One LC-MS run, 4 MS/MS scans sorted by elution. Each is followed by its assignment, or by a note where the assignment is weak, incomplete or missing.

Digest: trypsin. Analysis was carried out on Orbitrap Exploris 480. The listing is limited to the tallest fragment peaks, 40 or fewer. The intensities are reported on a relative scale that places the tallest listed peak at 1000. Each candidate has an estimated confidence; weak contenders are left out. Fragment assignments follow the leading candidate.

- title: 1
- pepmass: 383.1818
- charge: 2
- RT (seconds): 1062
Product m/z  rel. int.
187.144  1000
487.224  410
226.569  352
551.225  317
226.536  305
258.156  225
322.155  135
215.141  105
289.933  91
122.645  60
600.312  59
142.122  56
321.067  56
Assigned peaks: none
Assignment: unassigned

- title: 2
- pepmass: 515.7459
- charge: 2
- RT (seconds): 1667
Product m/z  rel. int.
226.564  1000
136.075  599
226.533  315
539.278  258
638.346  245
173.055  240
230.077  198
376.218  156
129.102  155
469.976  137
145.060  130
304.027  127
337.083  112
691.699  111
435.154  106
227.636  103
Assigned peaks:
376.218,y4
539.278,y5
638.346,y6
173.055,b2
230.077,b3
129.102,y1-H2O
145.060,a2
136.075,imm. Y
Assignment: DGGYVYTAGK
How sure: 0.99
Mods: none
Precursor mass error: +0.5 ppm
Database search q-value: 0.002
Cleavage: one end was not made by the enzyme
Order taken from the database: D1-G2, T7-K10

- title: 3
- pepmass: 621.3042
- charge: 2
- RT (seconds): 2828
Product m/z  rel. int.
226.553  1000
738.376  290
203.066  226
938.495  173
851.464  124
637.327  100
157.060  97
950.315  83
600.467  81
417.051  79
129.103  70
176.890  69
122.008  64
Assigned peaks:
637.327,y5
738.376,y6
851.464,y7
938.495,y8
203.066,b2
129.103,y1-H2O
Assignment: SDTSLTW(kyn)NSVK
How sure: 0.85
Mods: oxidation to kynurenine on W7
Precursor mass error: +0.2 ppm
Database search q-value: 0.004
Order taken from the database: S1-D2, W7-K11

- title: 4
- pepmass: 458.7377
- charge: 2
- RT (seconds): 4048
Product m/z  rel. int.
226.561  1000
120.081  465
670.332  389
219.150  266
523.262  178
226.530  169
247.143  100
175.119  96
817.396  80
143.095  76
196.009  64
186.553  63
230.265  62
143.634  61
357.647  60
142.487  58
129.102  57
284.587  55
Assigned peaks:
175.119,y1
523.262,y4
670.332,y5
817.396,y6
247.143,b2
219.150,a2
120.081,imm. F
Assignment: VFFASW(kyn)R
How sure: 0.85
Mods: oxidation to kynurenine on W6
Precursor mass error: +0.6 ppm
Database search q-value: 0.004
Order taken from the database: A4-W6